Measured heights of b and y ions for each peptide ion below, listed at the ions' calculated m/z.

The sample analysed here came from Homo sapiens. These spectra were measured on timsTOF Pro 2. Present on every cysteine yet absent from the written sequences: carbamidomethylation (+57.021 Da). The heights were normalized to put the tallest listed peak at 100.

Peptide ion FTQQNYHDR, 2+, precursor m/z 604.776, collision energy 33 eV
427.205 60 y3
590.268 60 y4
704.311 86 y5
832.370 7 y6
960.428 100 y7
1034.433 51 b8

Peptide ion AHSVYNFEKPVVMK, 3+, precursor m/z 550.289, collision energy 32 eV
209.103 36 b2
278.153 29 y2
287.175 71 y5++
395.204 49 b4
410.193 67 b7++
489.278 54 y8++
558.267 33 b5
573.343 100 y5
627.831 77 y10++
672.310 56 b6
701.438 35 y6
720.881 59 y12++
819.378 52 b7
830.480 26 y7
948.421 18 b8
1091.592 14 y9
1254.655 35 y10

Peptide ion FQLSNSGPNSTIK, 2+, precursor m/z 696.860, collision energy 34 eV
562.320 25 y5
659.372 27 y6
677.325 28 b6
716.394 29 y7
803.426 100 y8
917.469 8 y9
1004.501 26 y10
1032.474 19 b10
1117.585 35 y11

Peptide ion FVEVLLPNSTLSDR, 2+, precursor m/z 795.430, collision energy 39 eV
247.144 17 b2
376.187 26 b3
377.178 16 y3
475.255 15 b4
588.339 12 b5
591.310 10 y5
701.423 9 b6
792.385 10 y7
798.476 12 b7
889.437 100 y8
1002.521 22 y9
1115.605 40 y10
1213.683 13 b11
1214.674 6 y11
1343.717 10 y12

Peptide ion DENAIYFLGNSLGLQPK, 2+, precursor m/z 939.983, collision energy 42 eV
430.157 100 b4
485.308 46 y4
542.330 38 y5
853.373 50 b7
913.510 56 y9
1026.594 45 y10
1173.663 42 y11
1224.553 37 b11
1336.726 35 y12
1337.637 41 b12

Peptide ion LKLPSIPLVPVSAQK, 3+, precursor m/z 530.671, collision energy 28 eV
346.208 42 y3
629.362 100 y6
652.439 52 b6
728.430 10 y7
749.492 36 b7
862.576 40 b8
961.644 24 b9

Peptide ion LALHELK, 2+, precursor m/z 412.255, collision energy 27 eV
389.239 100 y3
435.271 46 b4
526.298 50 y4
564.314 31 b5
639.382 26 y5
710.420 76 y6